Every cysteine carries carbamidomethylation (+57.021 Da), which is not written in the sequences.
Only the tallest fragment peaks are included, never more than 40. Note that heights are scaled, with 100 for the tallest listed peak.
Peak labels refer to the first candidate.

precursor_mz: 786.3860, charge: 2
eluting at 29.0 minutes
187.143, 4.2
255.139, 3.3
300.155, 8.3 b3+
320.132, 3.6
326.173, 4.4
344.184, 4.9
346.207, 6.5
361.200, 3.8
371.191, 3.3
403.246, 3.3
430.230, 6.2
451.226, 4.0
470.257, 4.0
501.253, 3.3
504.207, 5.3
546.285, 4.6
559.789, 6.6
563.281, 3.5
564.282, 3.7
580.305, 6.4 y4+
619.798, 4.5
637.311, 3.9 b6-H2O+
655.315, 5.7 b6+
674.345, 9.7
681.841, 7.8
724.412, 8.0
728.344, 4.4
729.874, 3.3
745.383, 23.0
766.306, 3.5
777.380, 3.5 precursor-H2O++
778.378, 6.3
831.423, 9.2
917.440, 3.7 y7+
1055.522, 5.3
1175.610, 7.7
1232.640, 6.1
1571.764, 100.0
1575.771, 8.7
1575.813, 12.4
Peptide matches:
1) DAIFAHEHALYER | 0.90
PTMs: none | Elemental formula: C71H102N20O21 | Theoretical neutral mass: 1570.7528 Da | Matched intensity: 10% | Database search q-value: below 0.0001 | From protein: Cysteine desulfurase (CCNA_01936, A0A0H3CAQ0) | Position in protein: 301-313 | Organism: Caulobacter vibrioides | Neutral mass: 1570.757 Da | Stretches of unproven order: D1-I3, F4-H6, E7-A9, L10-R13

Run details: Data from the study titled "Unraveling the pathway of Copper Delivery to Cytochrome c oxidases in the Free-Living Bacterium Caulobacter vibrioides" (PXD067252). The sample was sourced from Caulobacter vibrioides NA1000. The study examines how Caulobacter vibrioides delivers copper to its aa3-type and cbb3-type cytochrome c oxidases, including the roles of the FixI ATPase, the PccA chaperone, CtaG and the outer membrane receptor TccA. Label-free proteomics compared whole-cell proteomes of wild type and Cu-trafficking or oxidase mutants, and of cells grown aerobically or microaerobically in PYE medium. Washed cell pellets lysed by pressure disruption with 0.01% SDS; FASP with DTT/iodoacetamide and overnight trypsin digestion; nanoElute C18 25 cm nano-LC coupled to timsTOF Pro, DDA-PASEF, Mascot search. The sample: strain: NA1000; material: whole cells. Cleaved with trypsin. Spectrometer: timsTOF Pro.